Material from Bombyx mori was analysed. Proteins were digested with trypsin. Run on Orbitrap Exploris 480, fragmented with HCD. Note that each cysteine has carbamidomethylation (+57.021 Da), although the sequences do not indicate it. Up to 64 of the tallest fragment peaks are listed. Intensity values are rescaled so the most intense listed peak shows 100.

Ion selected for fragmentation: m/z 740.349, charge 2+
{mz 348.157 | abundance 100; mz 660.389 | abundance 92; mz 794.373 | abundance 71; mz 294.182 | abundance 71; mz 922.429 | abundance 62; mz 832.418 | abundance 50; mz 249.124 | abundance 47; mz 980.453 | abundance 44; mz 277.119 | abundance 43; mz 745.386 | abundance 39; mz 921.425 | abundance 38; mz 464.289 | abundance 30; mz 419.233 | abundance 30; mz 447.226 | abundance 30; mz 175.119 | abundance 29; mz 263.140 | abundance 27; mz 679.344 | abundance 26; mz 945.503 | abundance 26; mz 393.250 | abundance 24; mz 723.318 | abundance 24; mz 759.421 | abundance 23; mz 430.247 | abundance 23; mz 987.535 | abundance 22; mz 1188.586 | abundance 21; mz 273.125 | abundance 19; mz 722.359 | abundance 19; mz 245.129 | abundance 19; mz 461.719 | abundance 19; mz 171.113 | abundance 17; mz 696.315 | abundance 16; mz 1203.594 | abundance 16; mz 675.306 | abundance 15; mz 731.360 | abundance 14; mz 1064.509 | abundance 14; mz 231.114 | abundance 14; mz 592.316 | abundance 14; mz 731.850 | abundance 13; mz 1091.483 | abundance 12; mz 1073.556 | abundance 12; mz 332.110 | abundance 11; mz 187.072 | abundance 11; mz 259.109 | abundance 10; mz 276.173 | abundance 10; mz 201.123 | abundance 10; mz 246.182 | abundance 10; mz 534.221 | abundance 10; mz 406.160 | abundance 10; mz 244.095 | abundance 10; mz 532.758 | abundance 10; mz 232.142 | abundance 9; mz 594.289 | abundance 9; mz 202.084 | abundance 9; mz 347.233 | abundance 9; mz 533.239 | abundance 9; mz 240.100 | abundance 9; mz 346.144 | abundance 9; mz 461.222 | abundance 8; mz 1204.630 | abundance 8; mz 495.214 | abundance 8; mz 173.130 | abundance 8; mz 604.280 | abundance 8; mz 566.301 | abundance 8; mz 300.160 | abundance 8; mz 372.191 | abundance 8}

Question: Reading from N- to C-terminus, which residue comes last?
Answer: That is lysine (K).

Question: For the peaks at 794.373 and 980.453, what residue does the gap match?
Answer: It works out to 186.080, which fits tryptophan (W) (residue mass 186.079).

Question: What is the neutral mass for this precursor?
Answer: 1478.683 Da, found by subtracting 1.00728 from the m/z and multiplying the difference by 2.

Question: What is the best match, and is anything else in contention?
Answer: IGSNQWN(deam)SGGMTVK, 99%

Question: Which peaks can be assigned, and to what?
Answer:
171.113  b2
246.182  y2
347.233  y3
372.191  b4
592.316  y6
675.306  y13-NH3^2
679.344  y7
794.373  y8
980.453  y9
1091.483  y10-NH3

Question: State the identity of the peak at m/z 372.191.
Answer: That peak, m/z 372.191, is b4: the first 4 residues (IGSN), charge 1+.

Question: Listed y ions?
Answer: y2, y3, y6, y7, y8 and y9.

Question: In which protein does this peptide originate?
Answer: Peptidase S1 domain-containing protein (101739872, A0A8R2AKE8), residues 91 to 104.